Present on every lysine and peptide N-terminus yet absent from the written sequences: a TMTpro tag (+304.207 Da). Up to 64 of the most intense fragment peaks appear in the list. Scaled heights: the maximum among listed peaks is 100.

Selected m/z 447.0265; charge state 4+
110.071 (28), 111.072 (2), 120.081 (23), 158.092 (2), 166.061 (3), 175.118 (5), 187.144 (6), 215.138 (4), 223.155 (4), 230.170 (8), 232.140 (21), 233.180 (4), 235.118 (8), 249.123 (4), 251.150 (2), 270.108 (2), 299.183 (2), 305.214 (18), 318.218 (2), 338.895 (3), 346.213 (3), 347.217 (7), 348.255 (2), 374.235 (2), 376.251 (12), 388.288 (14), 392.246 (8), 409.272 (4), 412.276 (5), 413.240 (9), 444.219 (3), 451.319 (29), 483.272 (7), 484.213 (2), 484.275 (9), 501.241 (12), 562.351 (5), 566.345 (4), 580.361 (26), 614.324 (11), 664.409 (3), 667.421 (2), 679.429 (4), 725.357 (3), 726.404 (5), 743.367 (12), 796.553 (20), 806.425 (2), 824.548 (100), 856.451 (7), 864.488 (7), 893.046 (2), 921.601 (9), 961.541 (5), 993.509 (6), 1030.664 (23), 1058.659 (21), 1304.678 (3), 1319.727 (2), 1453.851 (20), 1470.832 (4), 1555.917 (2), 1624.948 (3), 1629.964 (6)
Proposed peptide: SKPHFEK
How sure: 99%
PTMs: only the fixed ones | Matched intensity: 56% | Backbone bonds with an ion: 6 of 6 | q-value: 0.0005 | From protein: Kynurenine--oxoglutarate transaminase 3 (Kyat3, Q71RI9) | Position in protein: 421-427 | Protein's organism: Mus musculus | Precursor neutral mass: 1784.077 Da | Order taken from the database: none
Peak assignments:
110.071 28 immonium H
111.072 2 ?
120.081 23 immonium F
158.092 2 ?
166.061 3 ?
175.118 5 ?
187.144 6 ?
215.138 4 ?
223.155 4 ?
230.170 8 ?
232.140 21 ?
233.180 4 ?
235.118 8 PH internal
249.123 4 ?
251.150 2 ?
270.108 2 ?
299.183 2 ?
305.214 18 tag ion
318.218 2 ?
338.895 3 ?
346.213 3 ?
347.217 7 ?
348.255 2 ?
374.235 2 ?
376.251 12 ?
388.288 14 ?
392.246 8 b1
409.272 4 ?
412.276 5 ?
413.240 9 ?
444.219 3 ?
451.319 29 y1
483.272 7 ?
484.213 2 ?
484.275 9 ?
501.241 12 ?
562.351 5 y2-18
566.345 4 ?
580.361 26 y2
614.324 11 ?
664.409 3 ?
667.421 2 KPH internal
679.429 4 ?
725.357 3 ?
726.404 5 ?
743.367 12 ?
796.553 20 a2
806.425 2 ?
824.548 100 b2
856.451 7 ?
864.488 7 y4
893.046 2 prec^2
921.601 9 b3
961.541 5 y5
993.509 6 ?
1030.664 23 a4
1058.659 21 b4
1304.678 3 ?
1319.727 2 ?
1453.851 20 ?
1470.832 4 ?
1555.917 2 ?
1624.948 3 ?
1629.964 6 ?

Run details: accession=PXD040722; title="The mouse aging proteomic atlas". Material from Mus musculus was analysed. Sample details: strain: C57BL/6J; genotype: wild type; mixed in run: ages 6, 15, 24 and 30 months. The digest was prepared with trypsin. The peptides were measured on Orbitrap Fusion Lumos.